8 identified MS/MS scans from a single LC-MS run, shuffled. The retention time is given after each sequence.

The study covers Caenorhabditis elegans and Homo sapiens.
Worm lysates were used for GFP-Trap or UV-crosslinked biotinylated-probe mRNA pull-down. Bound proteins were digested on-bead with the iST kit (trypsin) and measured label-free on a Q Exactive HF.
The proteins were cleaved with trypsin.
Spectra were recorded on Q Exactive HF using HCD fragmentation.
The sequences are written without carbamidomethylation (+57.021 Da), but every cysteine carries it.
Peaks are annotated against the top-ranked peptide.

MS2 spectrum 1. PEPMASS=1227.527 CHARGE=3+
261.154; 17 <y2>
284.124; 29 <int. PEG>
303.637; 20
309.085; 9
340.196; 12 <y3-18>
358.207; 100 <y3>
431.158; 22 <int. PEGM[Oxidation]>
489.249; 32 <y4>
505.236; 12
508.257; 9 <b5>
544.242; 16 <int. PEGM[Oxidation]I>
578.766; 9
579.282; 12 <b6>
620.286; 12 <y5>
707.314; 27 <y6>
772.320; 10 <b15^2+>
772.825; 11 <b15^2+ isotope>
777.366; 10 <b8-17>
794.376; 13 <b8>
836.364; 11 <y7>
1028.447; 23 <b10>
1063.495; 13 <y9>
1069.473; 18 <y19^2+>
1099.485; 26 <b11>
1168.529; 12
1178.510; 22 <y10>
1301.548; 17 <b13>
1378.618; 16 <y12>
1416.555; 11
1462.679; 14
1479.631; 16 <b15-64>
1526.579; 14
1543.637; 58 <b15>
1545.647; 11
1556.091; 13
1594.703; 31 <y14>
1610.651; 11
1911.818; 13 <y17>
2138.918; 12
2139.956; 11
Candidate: ALHGEATNSM[Oxidation]ASDNQPEGM[Oxidation]ISESLDNLESMMPNK
Reliability: almost certain
Competing matches: none
Retention time: 96.1 min

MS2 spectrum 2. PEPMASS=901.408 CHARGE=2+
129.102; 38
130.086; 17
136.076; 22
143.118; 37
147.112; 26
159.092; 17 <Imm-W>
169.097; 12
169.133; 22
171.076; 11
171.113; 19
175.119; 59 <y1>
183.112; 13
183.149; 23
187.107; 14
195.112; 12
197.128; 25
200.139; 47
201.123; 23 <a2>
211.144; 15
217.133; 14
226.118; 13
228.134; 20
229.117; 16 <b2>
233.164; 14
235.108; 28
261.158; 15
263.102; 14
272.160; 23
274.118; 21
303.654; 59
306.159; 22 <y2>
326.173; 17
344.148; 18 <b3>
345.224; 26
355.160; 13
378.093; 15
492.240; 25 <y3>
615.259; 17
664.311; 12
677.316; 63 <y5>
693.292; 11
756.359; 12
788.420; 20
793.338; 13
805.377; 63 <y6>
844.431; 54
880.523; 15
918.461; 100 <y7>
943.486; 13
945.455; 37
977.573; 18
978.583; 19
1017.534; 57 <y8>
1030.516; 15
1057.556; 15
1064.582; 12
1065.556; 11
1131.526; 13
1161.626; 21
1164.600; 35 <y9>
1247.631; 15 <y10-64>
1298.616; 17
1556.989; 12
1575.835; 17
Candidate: IDDM[Oxidation]M[Oxidation]FVLQGQWMR
Reliability: almost certain
Competing matches: none
Retention time: 92.8 min

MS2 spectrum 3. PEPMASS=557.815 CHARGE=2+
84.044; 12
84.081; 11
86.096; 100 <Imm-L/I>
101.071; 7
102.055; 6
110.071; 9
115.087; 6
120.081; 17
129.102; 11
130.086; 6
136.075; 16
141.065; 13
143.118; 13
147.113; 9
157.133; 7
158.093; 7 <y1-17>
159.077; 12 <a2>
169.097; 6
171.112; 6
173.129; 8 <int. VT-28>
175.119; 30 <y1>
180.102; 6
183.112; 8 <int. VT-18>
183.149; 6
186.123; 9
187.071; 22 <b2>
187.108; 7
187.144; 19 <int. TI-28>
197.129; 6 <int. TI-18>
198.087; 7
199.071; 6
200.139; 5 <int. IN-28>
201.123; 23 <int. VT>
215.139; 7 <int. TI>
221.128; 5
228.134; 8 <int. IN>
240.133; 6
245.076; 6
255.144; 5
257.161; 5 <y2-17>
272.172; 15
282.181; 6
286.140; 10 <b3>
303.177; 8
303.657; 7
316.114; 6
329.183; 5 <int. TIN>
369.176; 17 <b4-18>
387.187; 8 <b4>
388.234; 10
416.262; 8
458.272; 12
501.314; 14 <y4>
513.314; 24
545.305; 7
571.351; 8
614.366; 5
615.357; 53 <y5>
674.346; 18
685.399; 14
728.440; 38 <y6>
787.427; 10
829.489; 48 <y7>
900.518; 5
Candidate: ADVTINLNVR
Reliability: almost certain
Competing matches: none
Retention time: 64.2 min

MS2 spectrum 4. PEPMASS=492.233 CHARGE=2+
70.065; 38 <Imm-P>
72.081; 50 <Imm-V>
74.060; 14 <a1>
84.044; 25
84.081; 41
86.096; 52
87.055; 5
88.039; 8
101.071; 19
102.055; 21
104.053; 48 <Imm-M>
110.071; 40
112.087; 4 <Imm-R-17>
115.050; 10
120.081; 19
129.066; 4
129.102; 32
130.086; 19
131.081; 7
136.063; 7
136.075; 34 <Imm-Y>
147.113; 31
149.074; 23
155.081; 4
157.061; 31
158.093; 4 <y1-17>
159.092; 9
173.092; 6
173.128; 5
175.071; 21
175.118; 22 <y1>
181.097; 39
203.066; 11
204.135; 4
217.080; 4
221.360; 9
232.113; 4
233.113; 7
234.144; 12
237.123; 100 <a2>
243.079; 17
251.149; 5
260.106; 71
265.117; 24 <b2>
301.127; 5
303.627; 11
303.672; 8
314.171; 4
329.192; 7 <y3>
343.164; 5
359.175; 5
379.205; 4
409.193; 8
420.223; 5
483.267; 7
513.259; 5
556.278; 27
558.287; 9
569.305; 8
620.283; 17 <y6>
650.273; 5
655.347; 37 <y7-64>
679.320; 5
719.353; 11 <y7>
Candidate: TYVGSM[Oxidation]PGR
Reliability: highly likely
Competing matches: none
Retention time: 17.9 min

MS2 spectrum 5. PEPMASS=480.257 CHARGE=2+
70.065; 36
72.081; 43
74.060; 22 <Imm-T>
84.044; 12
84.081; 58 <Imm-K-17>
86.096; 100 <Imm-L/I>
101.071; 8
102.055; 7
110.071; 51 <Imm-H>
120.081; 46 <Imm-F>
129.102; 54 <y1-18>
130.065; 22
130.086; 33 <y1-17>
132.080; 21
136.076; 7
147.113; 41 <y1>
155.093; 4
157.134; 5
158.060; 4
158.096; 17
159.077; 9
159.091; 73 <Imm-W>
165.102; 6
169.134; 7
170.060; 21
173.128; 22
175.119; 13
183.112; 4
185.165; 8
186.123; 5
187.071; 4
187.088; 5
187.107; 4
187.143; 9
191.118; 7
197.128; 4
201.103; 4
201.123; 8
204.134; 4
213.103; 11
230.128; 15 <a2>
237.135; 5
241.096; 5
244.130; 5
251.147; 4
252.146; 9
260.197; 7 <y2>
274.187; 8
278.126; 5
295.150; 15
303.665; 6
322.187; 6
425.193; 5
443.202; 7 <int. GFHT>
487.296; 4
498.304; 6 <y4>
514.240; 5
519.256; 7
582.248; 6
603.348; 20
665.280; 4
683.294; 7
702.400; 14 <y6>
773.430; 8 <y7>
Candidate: WAGFHTIK
Reliability: almost certain
Competing matches: none
Retention time: 40.9 min

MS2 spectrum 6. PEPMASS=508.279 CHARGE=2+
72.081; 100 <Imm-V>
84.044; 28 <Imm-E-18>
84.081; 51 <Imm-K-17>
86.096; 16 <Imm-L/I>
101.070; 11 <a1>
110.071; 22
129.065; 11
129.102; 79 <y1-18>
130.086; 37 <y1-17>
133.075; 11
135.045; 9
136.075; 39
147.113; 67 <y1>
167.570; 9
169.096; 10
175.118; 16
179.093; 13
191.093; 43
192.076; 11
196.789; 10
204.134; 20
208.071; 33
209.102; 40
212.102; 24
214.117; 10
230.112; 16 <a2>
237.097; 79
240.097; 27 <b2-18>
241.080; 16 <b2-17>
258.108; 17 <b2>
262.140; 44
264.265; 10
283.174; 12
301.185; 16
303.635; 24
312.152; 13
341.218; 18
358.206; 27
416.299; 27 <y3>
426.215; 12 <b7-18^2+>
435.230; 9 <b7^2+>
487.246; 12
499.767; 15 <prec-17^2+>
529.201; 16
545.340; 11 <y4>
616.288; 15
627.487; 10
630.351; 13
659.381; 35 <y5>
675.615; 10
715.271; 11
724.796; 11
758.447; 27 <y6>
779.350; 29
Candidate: QEVNELRK
Reliability: almost certain
Competing matches: none
Retention time: 12.0 min

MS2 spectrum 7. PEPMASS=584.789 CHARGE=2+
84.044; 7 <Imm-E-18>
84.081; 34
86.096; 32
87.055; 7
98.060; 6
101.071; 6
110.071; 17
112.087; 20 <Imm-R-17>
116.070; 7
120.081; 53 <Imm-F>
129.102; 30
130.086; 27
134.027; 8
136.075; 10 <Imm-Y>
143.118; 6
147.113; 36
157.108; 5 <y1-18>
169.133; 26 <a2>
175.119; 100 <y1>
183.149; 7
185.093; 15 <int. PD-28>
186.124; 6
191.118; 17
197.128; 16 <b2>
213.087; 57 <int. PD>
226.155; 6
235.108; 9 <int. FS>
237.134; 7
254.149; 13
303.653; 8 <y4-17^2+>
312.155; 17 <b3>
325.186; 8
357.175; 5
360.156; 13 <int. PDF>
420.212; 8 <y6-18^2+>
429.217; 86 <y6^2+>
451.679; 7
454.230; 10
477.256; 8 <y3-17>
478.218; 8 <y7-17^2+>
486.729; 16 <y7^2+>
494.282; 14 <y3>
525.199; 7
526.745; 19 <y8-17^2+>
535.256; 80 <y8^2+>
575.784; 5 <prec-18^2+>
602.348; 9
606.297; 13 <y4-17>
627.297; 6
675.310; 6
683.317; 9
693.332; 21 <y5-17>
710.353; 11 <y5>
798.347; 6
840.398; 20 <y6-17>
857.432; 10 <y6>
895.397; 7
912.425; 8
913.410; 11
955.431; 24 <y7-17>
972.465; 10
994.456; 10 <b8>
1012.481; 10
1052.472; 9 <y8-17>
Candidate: VPDFSEYRR
Reliability: almost certain
Competing matches: none
Retention time: 39.5 min

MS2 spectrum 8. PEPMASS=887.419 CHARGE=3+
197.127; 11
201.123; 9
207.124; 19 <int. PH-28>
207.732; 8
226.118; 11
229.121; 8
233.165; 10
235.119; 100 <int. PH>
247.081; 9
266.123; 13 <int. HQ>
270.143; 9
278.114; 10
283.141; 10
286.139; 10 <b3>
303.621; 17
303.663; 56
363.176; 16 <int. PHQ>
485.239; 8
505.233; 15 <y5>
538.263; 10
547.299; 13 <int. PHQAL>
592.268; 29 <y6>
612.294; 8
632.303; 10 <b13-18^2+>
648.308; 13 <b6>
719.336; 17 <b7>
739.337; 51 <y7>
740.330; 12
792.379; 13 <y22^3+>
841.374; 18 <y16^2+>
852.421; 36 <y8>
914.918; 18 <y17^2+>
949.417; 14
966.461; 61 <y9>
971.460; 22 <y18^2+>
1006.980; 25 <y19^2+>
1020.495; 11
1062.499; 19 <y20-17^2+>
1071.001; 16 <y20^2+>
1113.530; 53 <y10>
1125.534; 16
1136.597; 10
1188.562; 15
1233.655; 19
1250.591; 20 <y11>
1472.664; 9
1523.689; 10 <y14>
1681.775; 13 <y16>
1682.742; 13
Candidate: GLDPHQALFGTSGEHFNLFSGGSER
Reliability: almost certain
Competing matches: none
Retention time: 90.6 min